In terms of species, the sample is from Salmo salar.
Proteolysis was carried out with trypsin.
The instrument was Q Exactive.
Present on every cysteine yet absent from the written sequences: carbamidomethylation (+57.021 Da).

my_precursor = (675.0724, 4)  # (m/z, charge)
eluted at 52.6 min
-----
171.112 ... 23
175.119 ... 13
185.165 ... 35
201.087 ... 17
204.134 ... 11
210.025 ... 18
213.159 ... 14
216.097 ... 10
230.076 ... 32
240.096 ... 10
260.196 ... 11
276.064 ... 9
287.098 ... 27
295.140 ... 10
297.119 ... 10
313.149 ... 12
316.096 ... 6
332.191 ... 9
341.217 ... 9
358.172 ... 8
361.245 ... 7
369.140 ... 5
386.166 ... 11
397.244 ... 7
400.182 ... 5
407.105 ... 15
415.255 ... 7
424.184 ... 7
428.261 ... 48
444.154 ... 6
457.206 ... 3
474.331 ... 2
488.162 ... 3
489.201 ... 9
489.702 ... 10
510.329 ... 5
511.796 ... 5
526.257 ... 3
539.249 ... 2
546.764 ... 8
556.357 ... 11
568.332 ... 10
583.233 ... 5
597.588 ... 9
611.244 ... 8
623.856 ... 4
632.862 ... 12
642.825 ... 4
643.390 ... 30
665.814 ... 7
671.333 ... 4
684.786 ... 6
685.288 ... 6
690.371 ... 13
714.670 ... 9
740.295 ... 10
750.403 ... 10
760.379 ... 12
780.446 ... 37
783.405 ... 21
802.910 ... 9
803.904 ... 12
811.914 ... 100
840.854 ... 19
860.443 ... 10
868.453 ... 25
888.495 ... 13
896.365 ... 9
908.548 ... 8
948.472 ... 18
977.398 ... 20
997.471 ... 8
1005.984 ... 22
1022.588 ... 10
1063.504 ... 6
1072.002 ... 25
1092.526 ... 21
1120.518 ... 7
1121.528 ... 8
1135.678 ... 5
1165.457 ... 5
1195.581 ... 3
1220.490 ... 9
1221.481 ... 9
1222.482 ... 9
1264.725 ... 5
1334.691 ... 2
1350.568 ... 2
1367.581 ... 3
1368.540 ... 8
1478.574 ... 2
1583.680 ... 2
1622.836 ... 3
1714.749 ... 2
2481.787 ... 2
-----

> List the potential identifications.
1. AVNDGVMDCLGGEDEINKHSKPVGR | confident

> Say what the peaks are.
171.112 [b2]; 175.119 [y1]; 230.076 [int ND]; 276.064 [int DC]; 287.098 [int NDG]; 386.166 [int VNDG]; 400.182 [b4]; 407.105 [int MDC]; 428.261 [y4]; 457.206 [b5]; 511.796 [y9^2]; 539.249 [b6-NH3]; 556.357 [y5]; 568.332 [y10^2]; 623.856 [y11-H2O^2]; 632.862 [y11^2]; 643.390 [y6]; 690.371 [y12^2]; 714.670 [y19^3]; 780.446 [y7]; 783.405 [y14^2]; 802.910 [y15-H2O^2]; 811.914 [y15^2]; 868.453 [y16^2]; 908.548 [y8]; 948.472 [y17^2]; 997.471 [y18-NH3^2]; 1005.984 [y18^2]; 1022.588 [y9]; 1135.678 [y10]; 1264.725 [y11]; 1622.836 [y15]